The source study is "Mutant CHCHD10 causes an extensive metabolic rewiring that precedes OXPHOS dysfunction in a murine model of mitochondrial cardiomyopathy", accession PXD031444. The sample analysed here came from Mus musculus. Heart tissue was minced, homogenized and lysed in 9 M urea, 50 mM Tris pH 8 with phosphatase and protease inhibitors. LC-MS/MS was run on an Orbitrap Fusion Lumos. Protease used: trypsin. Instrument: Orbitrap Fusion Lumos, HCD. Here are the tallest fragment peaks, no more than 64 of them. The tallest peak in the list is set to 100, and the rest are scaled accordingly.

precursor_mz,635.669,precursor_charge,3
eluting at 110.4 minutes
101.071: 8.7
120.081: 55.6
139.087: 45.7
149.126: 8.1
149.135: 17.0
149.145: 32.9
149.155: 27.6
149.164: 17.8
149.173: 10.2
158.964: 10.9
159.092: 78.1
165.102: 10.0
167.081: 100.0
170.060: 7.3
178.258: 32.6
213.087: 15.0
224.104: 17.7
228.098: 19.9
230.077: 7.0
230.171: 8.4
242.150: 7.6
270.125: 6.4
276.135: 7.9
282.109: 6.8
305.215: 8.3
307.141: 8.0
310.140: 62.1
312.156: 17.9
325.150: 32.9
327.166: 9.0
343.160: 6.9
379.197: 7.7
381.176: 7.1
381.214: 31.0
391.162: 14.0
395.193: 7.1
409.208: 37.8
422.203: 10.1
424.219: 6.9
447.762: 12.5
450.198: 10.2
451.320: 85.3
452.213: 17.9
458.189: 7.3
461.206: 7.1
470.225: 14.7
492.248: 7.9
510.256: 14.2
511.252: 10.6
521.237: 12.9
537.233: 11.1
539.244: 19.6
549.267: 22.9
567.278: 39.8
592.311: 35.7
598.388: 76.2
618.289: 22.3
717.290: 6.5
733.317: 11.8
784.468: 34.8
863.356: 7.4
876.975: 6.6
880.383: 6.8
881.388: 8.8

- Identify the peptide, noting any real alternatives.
  FQDNLDFIQWFK(+304.21) - secure, 99%

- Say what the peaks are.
  y1 = 451.320 | y2 = 598.388 | y3 = 784.468 | b2 = 276.135 | b3 = 391.162 | b5 = 618.289 | b6 = 733.317 | b7 = 880.383 | b7-NH3 = 863.356 | internal-DNL = 343.160 | internal-DNLD = 458.189 | immonium Q = 101.071 | immonium F = 120.081 | immonium W = 159.092 | tag ion = 305.215

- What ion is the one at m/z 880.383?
  Ion b7 is the peak at m/z 880.383: the first 7 residues (FQDNLDF), charge 1+.

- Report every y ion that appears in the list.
  y1, y2 and y3.

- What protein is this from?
  Microtubule-associated protein RP/EB family member 2 (Mapre2, Q8R001), residues 143 to 154.

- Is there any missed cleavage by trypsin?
  None were missed.